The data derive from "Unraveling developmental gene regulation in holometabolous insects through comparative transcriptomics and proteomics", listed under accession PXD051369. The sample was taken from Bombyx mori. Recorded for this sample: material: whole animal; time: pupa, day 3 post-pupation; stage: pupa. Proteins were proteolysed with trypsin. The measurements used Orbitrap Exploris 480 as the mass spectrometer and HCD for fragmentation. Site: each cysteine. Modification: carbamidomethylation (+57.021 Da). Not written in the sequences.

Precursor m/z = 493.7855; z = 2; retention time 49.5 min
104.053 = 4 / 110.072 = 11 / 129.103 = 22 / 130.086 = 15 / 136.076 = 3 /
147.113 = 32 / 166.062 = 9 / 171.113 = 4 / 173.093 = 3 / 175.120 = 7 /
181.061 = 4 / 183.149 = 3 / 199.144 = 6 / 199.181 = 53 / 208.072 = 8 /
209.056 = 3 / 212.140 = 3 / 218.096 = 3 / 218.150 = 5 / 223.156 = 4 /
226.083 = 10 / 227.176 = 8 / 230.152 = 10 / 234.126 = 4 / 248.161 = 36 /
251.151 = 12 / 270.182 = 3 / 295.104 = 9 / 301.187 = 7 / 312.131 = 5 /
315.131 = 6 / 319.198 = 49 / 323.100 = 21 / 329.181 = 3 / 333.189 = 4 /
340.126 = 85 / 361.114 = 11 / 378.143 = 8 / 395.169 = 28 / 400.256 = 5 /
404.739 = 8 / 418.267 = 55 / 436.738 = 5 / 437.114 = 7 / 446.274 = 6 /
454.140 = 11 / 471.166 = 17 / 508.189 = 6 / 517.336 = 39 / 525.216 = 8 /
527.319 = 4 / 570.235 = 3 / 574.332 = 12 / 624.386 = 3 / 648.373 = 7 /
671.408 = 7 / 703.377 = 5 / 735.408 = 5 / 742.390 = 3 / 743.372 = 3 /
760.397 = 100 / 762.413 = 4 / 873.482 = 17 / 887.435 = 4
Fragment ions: 175.120 -> y1; 333.189 -> y3; 446.274 -> y4; 574.332 -> y5; 703.377 -> y6; 760.397 -> y7; 873.482 -> y8; 227.176 -> b2; 742.390 -> y7-H2O; 743.372 -> y7-NH3; 199.181 -> a2; 315.131 -> int(GEQ); 329.181 -> int(QLS)
Hits:
* IIGEQLSAR | almost certain
Mods: none; Calculated monoisotopic mass: 985.5556 Da; Precursor mass error: +0.8 ppm; Cleavages seen: 7 of 8; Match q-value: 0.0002; Measured neutral mass: 985.556 Da